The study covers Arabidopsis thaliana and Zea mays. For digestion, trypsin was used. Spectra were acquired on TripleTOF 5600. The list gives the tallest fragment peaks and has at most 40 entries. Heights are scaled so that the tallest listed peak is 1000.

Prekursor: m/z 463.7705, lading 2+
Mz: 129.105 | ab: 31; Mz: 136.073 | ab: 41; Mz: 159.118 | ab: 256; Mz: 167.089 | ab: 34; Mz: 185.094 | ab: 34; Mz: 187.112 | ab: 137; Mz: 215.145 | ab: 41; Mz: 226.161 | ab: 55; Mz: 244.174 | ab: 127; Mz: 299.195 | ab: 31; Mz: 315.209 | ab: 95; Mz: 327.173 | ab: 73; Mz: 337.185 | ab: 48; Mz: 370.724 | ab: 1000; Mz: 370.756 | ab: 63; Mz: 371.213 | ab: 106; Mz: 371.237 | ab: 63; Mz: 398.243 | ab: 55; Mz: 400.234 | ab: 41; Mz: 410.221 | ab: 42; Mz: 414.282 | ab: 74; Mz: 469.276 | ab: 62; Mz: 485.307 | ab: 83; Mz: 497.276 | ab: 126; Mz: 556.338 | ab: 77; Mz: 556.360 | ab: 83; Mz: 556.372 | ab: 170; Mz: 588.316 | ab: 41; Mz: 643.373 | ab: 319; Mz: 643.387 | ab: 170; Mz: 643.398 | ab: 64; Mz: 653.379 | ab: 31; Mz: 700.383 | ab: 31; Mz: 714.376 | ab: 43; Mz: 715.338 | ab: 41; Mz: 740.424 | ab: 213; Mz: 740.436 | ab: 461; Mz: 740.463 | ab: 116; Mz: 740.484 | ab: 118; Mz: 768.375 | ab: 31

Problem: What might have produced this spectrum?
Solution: SVPSAAVAPK
Reliability: 0.99
Competing matches: none close

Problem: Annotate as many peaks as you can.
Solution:
| m/z | ion |
|---|---|
| 244.17 | y2 |
| 315.21 | y3 |
| 414.28 | y4 |
| 485.31 | y5 |
| 556.34 | y6 |
| 643.37 | y7 |
| 740.42 | y8 |
| 370.72 | y8^2 |
| 187.11 | b2 |
| 129.11 | y1-H2O |
| 226.16 | y2-H2O |
| 159.12 | a2 |
| 185.09 | int. PS |
| 327.17 | int. PSAA |
| 497.28 | int. PSAAVA |

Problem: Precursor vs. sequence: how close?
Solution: theoretical_mz=463.7689; error=+3.4 ppm.

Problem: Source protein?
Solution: Glycosyltransferase 61 catalytic domain-containing protein (Zm00014a_000789, A0A3L6EX87, Zea mays), residues 253 to 262; the same sequence is also encoded elsewhere (other genes: 3).

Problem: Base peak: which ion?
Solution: That's y8^2 at m/z 370.724, in other words the last 8 residues (PSAAVAPK), charge 2+.